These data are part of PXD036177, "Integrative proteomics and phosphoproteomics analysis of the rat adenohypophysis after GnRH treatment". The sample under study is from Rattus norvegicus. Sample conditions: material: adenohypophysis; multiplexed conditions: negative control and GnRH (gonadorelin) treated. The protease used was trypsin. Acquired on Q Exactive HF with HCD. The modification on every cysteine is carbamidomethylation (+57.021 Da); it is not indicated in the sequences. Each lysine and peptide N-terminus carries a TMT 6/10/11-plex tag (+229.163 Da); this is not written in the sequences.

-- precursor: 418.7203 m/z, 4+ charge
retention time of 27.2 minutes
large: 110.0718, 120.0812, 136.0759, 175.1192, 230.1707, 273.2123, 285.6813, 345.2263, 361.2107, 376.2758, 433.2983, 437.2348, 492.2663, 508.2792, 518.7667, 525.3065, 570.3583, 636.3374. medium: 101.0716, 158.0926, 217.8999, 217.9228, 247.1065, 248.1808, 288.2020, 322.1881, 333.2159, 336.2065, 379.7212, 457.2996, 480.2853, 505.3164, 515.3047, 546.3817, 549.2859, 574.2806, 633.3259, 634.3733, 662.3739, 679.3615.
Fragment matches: 376.2758 is y1, 433.2983 is y2, 570.3583 is y3, 285.6813 is y3^2, 336.2065 is y4^2, 379.7212 is y5^2, 437.2348 is y6^2, 518.7667 is y7^2, 361.2107 is b1, 508.2792 is b2, 636.3374 is b3, 574.2806 is y8-NH3^2, 333.2159 is a1, 480.2853 is a2, 101.0716 is imm(Q), 110.0718 is imm(H), 120.0812 is imm(F), 136.0759 is imm(Y), 230.1707 is cleaved tag
ID: MFQYDSTHGK
Confidence in the match: firm, 99%
Close rivals: none
Chemical formula: C69[13C]8H116N16[15N]2O21S
Error: +1.7 ppm
Share of listed intensity explained: 72%
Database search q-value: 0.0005
Termini: one end was not made by the enzyme